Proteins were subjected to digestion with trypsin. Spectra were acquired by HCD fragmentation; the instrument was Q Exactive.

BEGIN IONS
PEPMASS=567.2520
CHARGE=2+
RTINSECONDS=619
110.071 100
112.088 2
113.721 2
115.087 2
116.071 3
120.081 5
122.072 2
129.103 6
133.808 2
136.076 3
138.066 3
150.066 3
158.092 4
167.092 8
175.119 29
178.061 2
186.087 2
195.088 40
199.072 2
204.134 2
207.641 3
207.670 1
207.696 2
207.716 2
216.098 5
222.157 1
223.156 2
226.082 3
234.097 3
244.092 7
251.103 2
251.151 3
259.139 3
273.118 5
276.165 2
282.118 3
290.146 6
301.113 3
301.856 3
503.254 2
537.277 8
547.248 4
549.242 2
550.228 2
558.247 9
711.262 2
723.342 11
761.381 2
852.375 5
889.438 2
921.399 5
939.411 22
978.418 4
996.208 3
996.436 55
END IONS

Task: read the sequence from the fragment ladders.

Precursor neutral mass is 1132.489 Da (m/z 567.2520, charge state 2+).

y ladder from the C-terminus, baseline water + proton = 19.018:
y1 175.119: +156.101 = R
y2 276.165: +101.046 = T
y4 537.277: +261.112 = a mass that would fit F + N
y(n) 723.342: +186.065 = a mass that would fit W, or A + D, or E + G
y(n) 852.375: +129.033 = E
y(n) 939.411: +87.036 = S
y(n) 996.436: +57.025 = G
Step from the last y ion to MH+: 137.06 = H

The b series is read from the N-terminus and starts from a proton (1.007):
b2 195.088: +194.081 = a mass that would fit G + H
b3 282.118: +87.030 = S
b(n) 711.262: +429.144 = an open gap
Difference between MH+ less water and the last b ion: 404.22 = an open gap

From b 711.262, y 537.277 and the neutral mass: 114.04 = N
From b 711.262, y 276.165 and the neutral mass: 147.08 = F

That gives HGSE[gap 186.065]NFTR; these steps do not settle the rest.

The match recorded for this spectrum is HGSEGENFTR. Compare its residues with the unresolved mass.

186.065 Da is GE, whose residues add up to 186.064.
The peptide's calculated mass is 1132.490 Da.

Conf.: 99%
Fragment matches: 110.07 Imm-H, 112.09 Imm-R-17, 120.08 Imm-F, 158.09 y1-17, 167.09 a2, 175.12 y1, 195.09 b2, 216.10 internal EN-28, 226.08 internal EN-18, 244.09 internal EN, 259.14 y2-17, 276.17 y2, 282.12 b3, 301.11 internal GEN, 537.28 y4, 558.25 prec-18^2, 711.26 b7, 723.34 y6, 852.38 y7, 921.40 y8-18, 939.41 y8, 978.42 y9-18, 996.44 y9